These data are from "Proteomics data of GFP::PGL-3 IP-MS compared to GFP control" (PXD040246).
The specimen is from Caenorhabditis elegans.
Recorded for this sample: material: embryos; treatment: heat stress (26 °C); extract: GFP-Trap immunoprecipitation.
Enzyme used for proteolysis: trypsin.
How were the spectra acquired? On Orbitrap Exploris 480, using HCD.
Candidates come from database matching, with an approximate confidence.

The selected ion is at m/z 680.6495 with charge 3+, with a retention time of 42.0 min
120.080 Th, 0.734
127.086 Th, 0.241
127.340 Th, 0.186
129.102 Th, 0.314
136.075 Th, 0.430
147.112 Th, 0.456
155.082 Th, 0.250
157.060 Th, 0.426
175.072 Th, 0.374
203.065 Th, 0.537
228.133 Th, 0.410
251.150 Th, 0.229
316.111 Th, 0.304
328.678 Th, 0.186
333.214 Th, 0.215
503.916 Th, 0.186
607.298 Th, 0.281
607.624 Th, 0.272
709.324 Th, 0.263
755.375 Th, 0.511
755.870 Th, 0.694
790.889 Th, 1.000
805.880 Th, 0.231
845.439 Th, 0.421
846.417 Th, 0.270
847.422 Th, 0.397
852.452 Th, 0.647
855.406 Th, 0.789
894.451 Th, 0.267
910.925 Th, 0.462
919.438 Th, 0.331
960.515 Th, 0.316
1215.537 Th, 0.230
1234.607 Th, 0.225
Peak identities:
| m/z | ion |
|---|---|
| 147.112 | y1 |
| 333.214 | y3 |
| 847.422 | y7 |
| 960.515 | y8 |
| 755.375 | y12++ |
| 790.889 | y13++ |
| 855.406 | y14++ |
| 919.438 | y15++ |
| 203.065 | b2 |
| 129.102 | y1-H2O |
| 846.417 | y14-H2O++ |
| 910.925 | y15-NH3++ |
| 175.072 | a2 |
| 120.080 | immonium F |
| 755.870 | y12++ 13C |
Candidates:
* SDQEAFC(cam)ELLENRDSVK 99%
Modifications: carbamidomethylation on C7 | Share of listed intensity explained: 57% | Backbone bonds with an ion: 8 of 16 | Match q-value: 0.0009 | Protein's organism: Caenorhabditis elegans | Measured neutral mass: 2038.927 Da